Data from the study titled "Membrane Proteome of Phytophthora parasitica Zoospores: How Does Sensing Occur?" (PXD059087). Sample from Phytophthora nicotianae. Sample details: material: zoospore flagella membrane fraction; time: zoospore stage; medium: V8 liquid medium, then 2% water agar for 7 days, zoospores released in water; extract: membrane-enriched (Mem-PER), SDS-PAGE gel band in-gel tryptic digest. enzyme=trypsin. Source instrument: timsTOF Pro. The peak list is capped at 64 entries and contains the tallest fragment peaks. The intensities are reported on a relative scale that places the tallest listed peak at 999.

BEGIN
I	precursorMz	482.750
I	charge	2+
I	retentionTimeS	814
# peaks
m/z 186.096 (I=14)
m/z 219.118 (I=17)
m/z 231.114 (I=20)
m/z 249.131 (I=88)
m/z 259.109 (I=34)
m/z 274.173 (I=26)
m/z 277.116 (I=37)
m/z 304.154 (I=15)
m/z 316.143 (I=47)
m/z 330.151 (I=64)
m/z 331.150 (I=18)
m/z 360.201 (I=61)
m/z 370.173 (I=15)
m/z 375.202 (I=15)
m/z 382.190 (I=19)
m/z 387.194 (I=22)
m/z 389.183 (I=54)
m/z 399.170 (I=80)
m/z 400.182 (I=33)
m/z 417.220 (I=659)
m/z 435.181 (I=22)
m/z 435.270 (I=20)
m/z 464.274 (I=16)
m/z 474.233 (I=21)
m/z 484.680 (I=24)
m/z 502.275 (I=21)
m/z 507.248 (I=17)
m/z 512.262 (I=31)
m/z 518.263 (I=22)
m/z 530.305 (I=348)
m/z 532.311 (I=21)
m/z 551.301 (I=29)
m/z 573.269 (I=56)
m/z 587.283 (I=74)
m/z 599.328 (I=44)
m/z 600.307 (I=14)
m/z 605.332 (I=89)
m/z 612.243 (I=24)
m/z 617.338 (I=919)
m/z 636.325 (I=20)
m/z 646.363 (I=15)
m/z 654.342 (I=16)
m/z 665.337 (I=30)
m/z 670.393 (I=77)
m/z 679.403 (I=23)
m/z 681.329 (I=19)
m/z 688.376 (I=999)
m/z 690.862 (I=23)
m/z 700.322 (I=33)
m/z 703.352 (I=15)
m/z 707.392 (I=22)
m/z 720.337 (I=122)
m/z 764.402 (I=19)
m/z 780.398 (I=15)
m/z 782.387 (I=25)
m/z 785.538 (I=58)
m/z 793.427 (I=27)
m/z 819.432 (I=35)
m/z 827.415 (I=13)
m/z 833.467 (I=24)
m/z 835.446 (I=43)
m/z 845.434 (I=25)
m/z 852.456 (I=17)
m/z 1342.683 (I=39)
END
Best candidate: EFASIGANR
Posterior probability: 99%
Monoisotopic mass: 963.4774 Da | Share of listed intensity explained: 68% | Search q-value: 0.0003 | Measured neutral mass: 963.485 Da
Marked peaks: 360.201 y3, 417.220 y4, 530.305 y5, 617.338 y6, 688.376 y7, 835.446 y8, 277.116 b2, 435.181 b4, 599.328 y6-H2O, 600.307 y6-NH3, 259.109 b2-H2O, 330.151 b3-H2O, 587.283 b6-H2O, 474.233 p-NH3 2+